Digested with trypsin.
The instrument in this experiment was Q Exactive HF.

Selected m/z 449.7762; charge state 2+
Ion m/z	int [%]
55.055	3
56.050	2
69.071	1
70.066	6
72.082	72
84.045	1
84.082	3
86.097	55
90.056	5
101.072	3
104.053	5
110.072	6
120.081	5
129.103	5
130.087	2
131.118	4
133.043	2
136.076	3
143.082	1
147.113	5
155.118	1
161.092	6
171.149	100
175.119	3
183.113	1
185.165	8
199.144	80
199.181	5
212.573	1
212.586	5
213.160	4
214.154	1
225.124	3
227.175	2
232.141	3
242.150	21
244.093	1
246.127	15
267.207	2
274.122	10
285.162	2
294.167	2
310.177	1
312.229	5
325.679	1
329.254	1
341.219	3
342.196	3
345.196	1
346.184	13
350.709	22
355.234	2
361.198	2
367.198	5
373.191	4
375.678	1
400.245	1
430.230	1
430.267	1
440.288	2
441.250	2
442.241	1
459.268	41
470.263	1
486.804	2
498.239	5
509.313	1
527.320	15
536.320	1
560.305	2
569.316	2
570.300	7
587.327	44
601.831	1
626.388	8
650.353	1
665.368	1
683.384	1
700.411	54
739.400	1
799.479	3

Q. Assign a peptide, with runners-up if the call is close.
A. VVIQLNGR
Certainty: confident
Next best: -

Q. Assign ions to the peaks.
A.
- y(1), 175.12
- y(2), 232.14
- y(3), 346.18
- y(4), 459.27
- y(5), 587.33
- y(5)++, 294.17
- y(6), 700.41
- y(6)++, 350.71
- y(7), 799.48
- y(7)++, 400.25
- b(2), 199.14
- b(3), 312.23
- b(4), 440.29
- y(4)-NH3, 442.24
- y(5)-NH3, 570.30
- y(6)-NH3, 683.38
- y(6)-NH3++, 342.20
- a(2), 171.15
- internal-VI-CO, 185.17
- internal-VI, 213.16
- internal-IQ-CO, 214.15
- internal-IQ, 242.15
- internal-VIQ, 341.22
- internal-IQL, 355.23
- V immonium, 72.08
- Q-NH3 immonium, 84.05
- L/I immonium, 86.10
- Q immonium, 101.07

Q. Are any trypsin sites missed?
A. None.

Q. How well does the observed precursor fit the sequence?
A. The calculated value is m/z 449.7771, and the resulting error is -1.9 ppm.

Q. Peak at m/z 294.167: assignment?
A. m/z 294.167 = y(5)++; the last 5 residues (QLNGR), charge 2+.

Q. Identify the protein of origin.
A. Small subunit ribosomal protein S22-A (CNAG_01951, J9VXK6), residues 61 to 68.